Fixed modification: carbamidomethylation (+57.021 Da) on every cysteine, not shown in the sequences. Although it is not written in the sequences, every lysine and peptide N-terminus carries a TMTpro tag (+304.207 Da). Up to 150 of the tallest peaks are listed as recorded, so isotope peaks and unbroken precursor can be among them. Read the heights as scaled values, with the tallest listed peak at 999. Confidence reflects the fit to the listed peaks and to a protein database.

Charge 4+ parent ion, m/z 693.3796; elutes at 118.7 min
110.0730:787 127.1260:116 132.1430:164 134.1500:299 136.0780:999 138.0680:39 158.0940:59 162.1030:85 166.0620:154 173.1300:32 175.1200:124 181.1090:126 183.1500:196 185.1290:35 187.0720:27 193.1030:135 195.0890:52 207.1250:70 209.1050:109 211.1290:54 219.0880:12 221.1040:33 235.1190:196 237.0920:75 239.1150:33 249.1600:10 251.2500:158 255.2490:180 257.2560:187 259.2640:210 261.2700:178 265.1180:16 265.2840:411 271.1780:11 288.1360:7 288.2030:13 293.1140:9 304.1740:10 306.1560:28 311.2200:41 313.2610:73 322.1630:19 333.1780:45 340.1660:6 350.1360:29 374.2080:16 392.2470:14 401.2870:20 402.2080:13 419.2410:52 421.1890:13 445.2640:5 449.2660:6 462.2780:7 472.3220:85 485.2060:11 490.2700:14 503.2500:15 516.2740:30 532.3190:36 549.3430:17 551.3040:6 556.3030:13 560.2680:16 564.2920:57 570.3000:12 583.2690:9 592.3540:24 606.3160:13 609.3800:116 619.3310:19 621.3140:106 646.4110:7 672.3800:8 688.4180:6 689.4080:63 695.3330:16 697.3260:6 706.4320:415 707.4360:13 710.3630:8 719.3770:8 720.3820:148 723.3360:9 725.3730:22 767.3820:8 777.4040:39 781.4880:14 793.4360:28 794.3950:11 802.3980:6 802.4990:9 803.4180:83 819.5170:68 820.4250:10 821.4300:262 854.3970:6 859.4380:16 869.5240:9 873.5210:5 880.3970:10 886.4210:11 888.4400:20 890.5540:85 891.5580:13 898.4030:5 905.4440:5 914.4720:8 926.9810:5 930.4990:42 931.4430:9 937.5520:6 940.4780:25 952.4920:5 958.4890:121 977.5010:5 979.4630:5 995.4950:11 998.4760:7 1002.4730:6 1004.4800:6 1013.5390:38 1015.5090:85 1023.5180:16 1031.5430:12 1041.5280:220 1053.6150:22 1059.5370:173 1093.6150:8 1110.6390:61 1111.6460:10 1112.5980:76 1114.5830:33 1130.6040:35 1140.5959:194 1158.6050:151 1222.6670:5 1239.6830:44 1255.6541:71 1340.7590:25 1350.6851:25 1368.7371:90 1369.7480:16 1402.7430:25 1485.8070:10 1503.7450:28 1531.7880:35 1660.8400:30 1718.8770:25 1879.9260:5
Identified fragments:
- immonium Y, 136.08
- immonium H, 110.07
- y6, 706.43
- tag reporter, 134.15
- b6, 821.43
- b8-H2O, 1041.53
- internal-PH, 235.12
- b9-H2O, 1140.60
- b8, 1059.54
- tag reporter, 132.14
- b9, 1158.61
- b5, 720.38
- y1, 175.12
- b7, 958.49
- y5, 609.38
- tag reporter, 127.13
- b4, 621.31
- b11, 1368.74
- y4, 472.32
- y8, 890.55
- b6-H2O, 803.42
- b10, 1255.65
- internal-PH-CO, 207.13
- y7, 819.52
- y6-NH3, 689.41
- y10, 1110.64
- y1-NH3, 158.09
- b3, 564.29
- internal-ALPH, 419.24
- y11, 1239.68
- a7, 930.50
- internal-PHAIL, 532.32
- internal-AL, 185.13
- b12, 1531.79
- a9, 1130.60
- internal-TH-H2O, 221.10
- internal-TH, 239.12
- b13, 1660.84
- internal-YEG, 350.14
- a6, 793.44
- internal-PHA, 306.16
- internal-EG, 187.07
- b7-H2O, 940.48
- y12, 1402.74
- y5-NH3, 592.35
- y9, 1053.62
- y3, 401.29
- b10-H2O++, 619.33
- b14++, 859.44
- internal-PIY, 374.21
- internal-YE-CO, 265.12
- b11 iso1, 1369.75
- internal-PIYEG, 560.27
- internal-PIYE, 503.25
- b1, 392.25
- y8 iso1, 891.56
- y2, 288.20
- y6 iso1, 707.44
- a8, 1031.54
- y2-NH3, 271.18
- y10 iso1, 1111.65
- internal-YE, 293.11
- internal-PIYEGY, 723.34
- y7-NH3, 802.50
- y10-NH3, 1093.62
- b2, 449.27
- y11-NH3, 1222.67
- y8-NH3, 873.52
Ranking:
  SGDGVTHTVPIYEGYALPHAILR [0.99]
Mods: only the fixed ones
Bond coverage: 22 of 22
Observed mass: 2769.489 Da
Order taken from the database: none

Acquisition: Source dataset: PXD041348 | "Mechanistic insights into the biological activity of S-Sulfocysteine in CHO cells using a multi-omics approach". The material is from Cricetulus griseus. Enzyme: trypsin. MS/MS acquired on timsTOF Pro.